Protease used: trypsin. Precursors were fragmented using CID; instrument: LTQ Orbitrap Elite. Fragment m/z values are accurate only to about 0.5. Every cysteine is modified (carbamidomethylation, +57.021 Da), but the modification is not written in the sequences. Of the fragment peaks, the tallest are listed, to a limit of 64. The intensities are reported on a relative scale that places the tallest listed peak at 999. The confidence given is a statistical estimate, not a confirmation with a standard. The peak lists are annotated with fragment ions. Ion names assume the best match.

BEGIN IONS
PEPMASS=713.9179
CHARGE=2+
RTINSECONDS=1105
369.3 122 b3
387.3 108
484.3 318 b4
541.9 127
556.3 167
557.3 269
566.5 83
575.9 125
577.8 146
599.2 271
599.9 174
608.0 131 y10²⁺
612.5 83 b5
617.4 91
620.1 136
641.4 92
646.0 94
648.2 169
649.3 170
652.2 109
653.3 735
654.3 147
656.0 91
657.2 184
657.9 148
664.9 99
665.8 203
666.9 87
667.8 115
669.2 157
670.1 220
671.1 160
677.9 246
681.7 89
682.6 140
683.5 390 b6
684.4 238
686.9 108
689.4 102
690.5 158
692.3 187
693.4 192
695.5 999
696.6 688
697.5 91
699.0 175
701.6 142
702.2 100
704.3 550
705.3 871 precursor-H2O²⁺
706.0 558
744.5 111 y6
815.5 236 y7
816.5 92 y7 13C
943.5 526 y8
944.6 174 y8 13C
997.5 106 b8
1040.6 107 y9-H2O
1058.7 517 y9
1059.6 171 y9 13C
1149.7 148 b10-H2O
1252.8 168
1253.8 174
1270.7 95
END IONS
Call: IVRDKAQWVAAR[+14.0157]
How sure: moderate